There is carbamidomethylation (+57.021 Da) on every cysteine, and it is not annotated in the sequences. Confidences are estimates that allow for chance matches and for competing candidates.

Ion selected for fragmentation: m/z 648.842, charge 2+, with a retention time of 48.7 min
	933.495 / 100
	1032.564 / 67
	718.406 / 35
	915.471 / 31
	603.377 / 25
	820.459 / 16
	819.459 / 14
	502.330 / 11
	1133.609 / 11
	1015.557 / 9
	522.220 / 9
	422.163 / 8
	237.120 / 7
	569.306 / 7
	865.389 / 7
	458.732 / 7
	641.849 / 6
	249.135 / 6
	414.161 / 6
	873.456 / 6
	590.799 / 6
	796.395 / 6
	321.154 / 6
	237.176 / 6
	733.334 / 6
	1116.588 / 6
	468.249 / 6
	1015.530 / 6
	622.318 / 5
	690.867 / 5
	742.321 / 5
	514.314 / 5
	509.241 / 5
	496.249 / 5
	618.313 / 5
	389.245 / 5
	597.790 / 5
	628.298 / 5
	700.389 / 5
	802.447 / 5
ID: YTVNTDTLTIR (0.99)
Molecular formula: C56H93N15O20
Backbone bonds with an ion: 8 of 10
Observed mass: 1295.669 Da
Interpreted peaks:
	933.495 / 100 = y8
	1032.564 / 67 = y9
	718.406 / 35 = y6
	915.471 / 31 = y8-H2O
	603.377 / 25 = y5
	820.459 / 16 = unknown
	819.459 / 14 = y7
	502.330 / 11 = y4
	1133.609 / 11 = y10
	1015.557 / 9 = unknown
	522.220 / 9 = unknown
	422.163 / 8 = unknown
	237.120 / 7 = a2
	569.306 / 7 = unknown
	865.389 / 7 = unknown
	458.732 / 7 = y8-NH3++
	641.849 / 6 = unknown
	249.135 / 6 = unknown
	414.161 / 6 = unknown
	873.456 / 6 = unknown
	590.799 / 6 = unknown
	796.395 / 6 = unknown
	321.154 / 6 = unknown
	237.176 / 6 = unknown
	733.334 / 6 = unknown
	1116.588 / 6 = y10-NH3
	468.249 / 6 = unknown
	1015.530 / 6 = y9-NH3
	622.318 / 5 = unknown
	690.867 / 5 = unknown
	742.321 / 5 = unknown
	514.314 / 5 = unknown
	509.241 / 5 = unknown
	496.249 / 5 = unknown
	618.313 / 5 = unknown
	389.245 / 5 = y3
	597.790 / 5 = unknown
	628.298 / 5 = unknown
	700.389 / 5 = y6-H2O
	802.447 / 5 = unknown

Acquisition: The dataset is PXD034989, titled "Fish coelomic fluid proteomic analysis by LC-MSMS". The peptides result from digestion with trypsin. Data acquired on timsTOF Pro.